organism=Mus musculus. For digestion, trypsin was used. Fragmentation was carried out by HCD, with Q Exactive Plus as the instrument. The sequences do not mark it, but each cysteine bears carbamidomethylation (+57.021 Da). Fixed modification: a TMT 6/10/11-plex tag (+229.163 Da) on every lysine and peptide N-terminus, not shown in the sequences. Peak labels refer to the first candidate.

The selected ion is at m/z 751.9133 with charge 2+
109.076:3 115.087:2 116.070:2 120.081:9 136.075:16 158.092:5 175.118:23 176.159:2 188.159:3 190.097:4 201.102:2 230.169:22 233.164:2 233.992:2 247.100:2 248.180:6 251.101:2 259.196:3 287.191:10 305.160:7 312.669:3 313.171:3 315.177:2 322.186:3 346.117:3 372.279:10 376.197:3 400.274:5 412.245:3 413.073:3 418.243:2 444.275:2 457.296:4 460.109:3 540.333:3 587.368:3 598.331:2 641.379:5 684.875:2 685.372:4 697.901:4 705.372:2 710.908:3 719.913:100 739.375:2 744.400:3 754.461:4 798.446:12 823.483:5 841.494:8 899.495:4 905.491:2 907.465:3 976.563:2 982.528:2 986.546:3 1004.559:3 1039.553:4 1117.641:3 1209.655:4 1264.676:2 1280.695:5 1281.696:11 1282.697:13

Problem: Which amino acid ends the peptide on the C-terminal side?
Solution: That is arginine (R).

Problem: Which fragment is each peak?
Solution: precursor-CH4SO++ (719.913); y1+ (175.118); intact tag (230.169); Imm-Y (136.075); y6+ (798.446); a2+ (372.279); b1+ (287.191); Imm-F (120.081); b7-CH4SO+ (841.494); y2-NH3+ (305.160); b2+ (400.274); y1-NH3+ (158.092); b5-CH4SO+ (641.379); y9-CH4SO+ (1039.553); b3+ (457.296); y7+ (899.495); b6-CH4SO+ (754.461); b4-CH4SO+ (540.333); b8-CH4SO+ (1004.559); a1+ (259.196); b9-CH4SO+ (1117.641); y2+ (322.186); y3-NH3+ (418.243); y4+ (598.331); b5+ (705.372); y8-CH4SO+ (982.528); b7+ (905.491)

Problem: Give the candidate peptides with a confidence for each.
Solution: GLGM(ox)TLSYLFR (99%)